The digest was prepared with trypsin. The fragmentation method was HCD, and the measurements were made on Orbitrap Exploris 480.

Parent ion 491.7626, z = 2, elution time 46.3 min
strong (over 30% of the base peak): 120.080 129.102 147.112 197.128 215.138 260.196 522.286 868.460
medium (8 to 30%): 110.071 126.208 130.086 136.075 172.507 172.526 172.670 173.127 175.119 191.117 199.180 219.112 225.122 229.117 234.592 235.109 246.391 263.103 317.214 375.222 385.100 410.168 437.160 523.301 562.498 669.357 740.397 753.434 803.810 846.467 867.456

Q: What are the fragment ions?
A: 120.080 [imm. F]; 129.102 [y1-H2O]; 130.086 [y1-NH3]; 147.112 [y1]; 191.117 [internal AF-CO]; 215.138 [a2]; 219.112 [internal AF]; 225.122 [b2-H2O]; 229.117 [internal DL]; 235.109 [internal FD-CO]; 260.196 [y2]; 263.103 [internal FD]; 375.222 [y3]; 410.168 [internal FFD]; 522.286 [y4]; 669.357 [y5]; 740.397 [y6]

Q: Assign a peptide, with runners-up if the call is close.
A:
* ELAFFDLK - 99%

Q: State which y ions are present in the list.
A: y1, y2, y3, y4, y5 and y6.